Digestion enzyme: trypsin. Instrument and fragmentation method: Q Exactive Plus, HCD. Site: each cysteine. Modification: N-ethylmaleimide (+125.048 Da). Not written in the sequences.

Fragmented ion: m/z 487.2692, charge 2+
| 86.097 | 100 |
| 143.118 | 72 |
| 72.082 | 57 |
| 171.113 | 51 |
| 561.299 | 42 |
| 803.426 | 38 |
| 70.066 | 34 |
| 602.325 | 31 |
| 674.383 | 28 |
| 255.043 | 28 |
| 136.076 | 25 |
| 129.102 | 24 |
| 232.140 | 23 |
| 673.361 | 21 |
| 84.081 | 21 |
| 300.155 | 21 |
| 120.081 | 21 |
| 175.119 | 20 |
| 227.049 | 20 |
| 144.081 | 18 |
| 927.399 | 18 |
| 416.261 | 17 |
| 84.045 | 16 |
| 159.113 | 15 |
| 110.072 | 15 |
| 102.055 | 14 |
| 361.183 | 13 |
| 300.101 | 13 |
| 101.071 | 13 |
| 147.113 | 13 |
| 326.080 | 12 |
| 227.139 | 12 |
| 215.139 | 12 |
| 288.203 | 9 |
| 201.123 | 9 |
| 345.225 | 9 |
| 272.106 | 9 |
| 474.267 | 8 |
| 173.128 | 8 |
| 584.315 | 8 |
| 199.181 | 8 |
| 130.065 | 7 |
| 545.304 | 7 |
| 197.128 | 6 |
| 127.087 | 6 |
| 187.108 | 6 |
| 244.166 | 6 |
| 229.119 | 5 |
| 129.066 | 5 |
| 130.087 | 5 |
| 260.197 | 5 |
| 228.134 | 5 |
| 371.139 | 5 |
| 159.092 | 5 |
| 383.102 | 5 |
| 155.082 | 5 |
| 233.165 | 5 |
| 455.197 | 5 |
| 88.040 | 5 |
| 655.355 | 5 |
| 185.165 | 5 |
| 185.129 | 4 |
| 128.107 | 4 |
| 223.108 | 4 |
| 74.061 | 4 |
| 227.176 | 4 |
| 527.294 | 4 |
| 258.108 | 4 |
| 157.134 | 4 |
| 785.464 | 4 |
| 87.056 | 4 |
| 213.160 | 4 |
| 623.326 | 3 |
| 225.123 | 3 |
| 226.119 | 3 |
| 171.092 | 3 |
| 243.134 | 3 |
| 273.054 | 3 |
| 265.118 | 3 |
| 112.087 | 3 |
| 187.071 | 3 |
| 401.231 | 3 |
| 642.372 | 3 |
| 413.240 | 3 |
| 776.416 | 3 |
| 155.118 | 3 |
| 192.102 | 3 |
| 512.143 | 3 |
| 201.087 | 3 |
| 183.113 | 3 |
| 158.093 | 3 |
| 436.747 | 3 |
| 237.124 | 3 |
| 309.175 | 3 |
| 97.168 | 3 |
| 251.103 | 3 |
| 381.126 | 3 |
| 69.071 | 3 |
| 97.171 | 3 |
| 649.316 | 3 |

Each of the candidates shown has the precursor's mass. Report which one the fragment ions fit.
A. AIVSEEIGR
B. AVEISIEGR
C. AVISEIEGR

B.

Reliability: 99%
Fragment assignments: 72.082 imm V; 84.045 imm E-18; 86.097 imm L/I; 102.055 imm E; 112.087 imm R-17; 143.118 a2; 158.093 y1-17; 171.113 b2; 173.128 internal IS-28; 175.119 y1; 183.113 internal IS-18; 187.071 internal EG; 201.123 internal IS; 215.139 internal EI-28; 225.123 internal EI-18; 229.119 internal VE; 232.140 y2; 243.134 internal EI; 300.155 b3; 361.183 y3; 413.240 b4; 474.267 y4; 561.299 y5; 674.383 y6; 803.426 y7